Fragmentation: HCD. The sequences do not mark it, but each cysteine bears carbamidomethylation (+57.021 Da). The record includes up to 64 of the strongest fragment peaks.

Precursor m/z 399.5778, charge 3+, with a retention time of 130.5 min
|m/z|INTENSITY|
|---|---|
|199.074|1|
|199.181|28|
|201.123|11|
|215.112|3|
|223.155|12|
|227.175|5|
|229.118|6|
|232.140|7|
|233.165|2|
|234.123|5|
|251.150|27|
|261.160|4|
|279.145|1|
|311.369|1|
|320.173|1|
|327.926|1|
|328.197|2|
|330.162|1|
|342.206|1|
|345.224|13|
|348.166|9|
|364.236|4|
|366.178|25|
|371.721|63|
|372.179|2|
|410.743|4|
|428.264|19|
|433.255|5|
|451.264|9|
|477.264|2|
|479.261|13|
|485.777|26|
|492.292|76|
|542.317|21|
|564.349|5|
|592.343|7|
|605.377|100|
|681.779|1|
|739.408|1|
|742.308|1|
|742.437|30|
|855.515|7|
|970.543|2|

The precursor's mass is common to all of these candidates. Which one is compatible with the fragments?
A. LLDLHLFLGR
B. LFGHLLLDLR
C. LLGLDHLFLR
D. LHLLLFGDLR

The answer is LLDLHLFLGR, option A.

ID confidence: 99%
Peak identities: 605.377: y5; 492.292: y4; 371.721: y6(2+); 742.437: y6; 199.181: a2; 251.150: int(LH); 485.777: y8(2+); 366.178: int(DLH); 542.317: y9(2+); 428.264: y7(2+); 345.224: y3; 479.261: int(LDLH); 223.155: int(LH-28); 201.123: int(LD-28); 232.140: y2; 592.343: b5; 855.515: y7; 229.118: int(LD); 227.175: b2; 564.349: a5; 261.160: int(LF); 364.236: int(LHL); 215.112: y2-17; 970.543: y8; 233.165: int(LF-28); 328.197: y3-17; 477.264: y8-17(2+); 342.206: b3